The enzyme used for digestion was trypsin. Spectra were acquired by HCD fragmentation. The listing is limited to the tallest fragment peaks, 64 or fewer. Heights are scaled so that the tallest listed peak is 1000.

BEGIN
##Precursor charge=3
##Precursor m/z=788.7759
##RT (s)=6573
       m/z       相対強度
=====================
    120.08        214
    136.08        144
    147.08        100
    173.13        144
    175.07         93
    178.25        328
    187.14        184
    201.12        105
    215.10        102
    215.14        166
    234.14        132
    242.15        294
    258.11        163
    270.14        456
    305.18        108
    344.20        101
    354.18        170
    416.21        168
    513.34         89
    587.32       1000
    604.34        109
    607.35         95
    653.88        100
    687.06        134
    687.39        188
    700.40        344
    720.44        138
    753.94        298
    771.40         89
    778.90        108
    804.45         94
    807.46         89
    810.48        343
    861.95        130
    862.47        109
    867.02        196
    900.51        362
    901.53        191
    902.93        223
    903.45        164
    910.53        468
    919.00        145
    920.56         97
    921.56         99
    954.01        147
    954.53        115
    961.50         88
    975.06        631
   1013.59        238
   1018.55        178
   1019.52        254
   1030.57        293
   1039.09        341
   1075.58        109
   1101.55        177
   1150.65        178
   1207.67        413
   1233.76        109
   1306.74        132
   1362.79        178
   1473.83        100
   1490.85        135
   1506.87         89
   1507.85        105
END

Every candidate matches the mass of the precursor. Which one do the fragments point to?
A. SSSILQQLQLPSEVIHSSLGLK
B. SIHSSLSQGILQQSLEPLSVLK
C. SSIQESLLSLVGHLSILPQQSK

C fits best.

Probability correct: 0.99
Marked peaks:
147.08,a2
173.13,int(SI-CO)
175.07,b2
201.12,int(SI)
234.14,y2
242.15,int(IQ)
258.11,int(QE)
270.14,b3-H2O
344.20,y3-H2O
354.18,int(PQQ)
416.21,b4
587.32,y5
604.34,y11 2+
653.88,y12 2+
700.40,y6
753.94,y14 2+
810.48,y15 2+
867.02,y16 2+
900.51,y8
901.53,y17-H2O 2+
910.53,y17 2+
975.06,y18 2+
1013.59,y9
1030.57,y19-NH3 2+
1039.09,y19 2+
1150.65,y10
1207.67,y11
1306.74,y12
1506.87,y14